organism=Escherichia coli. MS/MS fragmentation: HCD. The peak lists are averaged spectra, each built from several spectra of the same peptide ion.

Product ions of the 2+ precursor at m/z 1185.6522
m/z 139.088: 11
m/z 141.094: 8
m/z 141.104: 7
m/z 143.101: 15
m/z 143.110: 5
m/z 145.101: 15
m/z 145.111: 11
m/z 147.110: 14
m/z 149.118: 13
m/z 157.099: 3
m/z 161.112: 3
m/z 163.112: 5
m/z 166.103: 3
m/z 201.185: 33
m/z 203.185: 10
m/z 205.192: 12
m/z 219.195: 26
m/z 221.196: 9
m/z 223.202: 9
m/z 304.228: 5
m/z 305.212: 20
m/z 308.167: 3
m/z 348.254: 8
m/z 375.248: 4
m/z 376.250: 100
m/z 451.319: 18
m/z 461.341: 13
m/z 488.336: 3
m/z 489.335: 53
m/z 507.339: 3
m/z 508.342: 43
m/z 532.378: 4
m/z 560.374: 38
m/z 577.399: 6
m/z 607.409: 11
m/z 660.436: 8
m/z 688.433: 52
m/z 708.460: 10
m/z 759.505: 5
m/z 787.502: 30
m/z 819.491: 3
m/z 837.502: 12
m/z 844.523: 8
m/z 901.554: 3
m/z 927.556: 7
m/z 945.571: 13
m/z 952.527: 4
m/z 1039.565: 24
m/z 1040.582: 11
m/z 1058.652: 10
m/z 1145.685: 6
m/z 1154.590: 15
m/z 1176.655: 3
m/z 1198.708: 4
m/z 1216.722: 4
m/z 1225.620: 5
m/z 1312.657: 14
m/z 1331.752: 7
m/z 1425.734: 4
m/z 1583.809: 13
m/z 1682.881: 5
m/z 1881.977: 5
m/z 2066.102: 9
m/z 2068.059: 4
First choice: [iTRAQ8plex]-AIAQVGTISAN[Deamidated]SDETVGK[iTRAQ8plex]
How sure: 0.99
PTMs: an iTRAQ 8-plex tag on the N-terminus, deamidation on N11 and an iTRAQ 8-plex tag on K18
Share of listed intensity explained: 70%
Annotation:
157.099: internal VG
305.212: intact tag
348.254: a1
376.250: b1
451.319: y1
461.341: a2
489.335: b2
508.342: y2
532.378: a3
560.374: b3
607.409: y3
660.436: a4
688.433: b4
708.460: y4
759.505: a5
787.502: b5
819.491: y5-H2O
837.502: y5
844.523: b6
927.556: b7-H2O
945.571: b7
952.527: y6
1039.565: y7
1040.582: y7 13C
1058.652: b8
1145.685: b9
1154.590: y8
1176.655: prec-H2O^2
1198.708: b10-H2O
1216.722: b10
1225.620: y9
1312.657: y10
1331.752: b11
1425.734: y11
1583.809: y13
1682.881: y14
1881.977: y16